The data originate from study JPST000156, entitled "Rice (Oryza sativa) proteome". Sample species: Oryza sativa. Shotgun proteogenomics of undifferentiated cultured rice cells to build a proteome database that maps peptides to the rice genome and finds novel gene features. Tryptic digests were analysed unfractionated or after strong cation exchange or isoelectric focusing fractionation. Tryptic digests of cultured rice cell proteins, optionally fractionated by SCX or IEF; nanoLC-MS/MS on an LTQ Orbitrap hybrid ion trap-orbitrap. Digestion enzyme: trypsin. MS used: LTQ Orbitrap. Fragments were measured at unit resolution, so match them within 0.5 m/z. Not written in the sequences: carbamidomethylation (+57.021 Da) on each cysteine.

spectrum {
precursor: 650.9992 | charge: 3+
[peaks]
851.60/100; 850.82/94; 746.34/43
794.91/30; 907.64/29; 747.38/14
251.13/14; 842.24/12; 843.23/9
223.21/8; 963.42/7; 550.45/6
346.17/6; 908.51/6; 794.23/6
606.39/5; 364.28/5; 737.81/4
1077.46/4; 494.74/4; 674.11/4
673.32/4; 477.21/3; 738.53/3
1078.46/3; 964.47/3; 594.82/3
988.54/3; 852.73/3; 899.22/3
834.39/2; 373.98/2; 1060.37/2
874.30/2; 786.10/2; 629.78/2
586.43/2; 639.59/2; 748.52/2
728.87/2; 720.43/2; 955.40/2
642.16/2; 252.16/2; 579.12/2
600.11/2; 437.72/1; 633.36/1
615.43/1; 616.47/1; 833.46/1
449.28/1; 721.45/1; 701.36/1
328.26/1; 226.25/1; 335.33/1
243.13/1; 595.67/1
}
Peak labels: {"746.34": "y6", "874.30": "y7", "988.54": "y8", "494.74": "y8²⁺", "673.32": "y11²⁺", "737.81": "y12²⁺", "850.82": "y14²⁺", "907.64": "y15²⁺", "251.13": "b2", "364.28": "b3", "477.21": "b4", "606.39": "b5", "834.39": "b7", "963.42": "b8", "1077.46": "b9", "346.17": "b3-H2O", "223.21": "a2", "842.24": "y14-H2O²⁺ or y14-NH3²⁺", "747.38": "y6 13C", "964.47": "b8 13C", "1078.46": "b9 13C"}
Assignment: HIILENNENKPVTNCR - very high
Molecular formula: C81H135N27O27S | Calculated monoisotopic mass: 1949.9741 Da | Error: +0.8 ppm | Share of listed intensity explained: 56% | Cleavages seen: 9 of 15 | Residues whose order the peaks leave open: P11-R16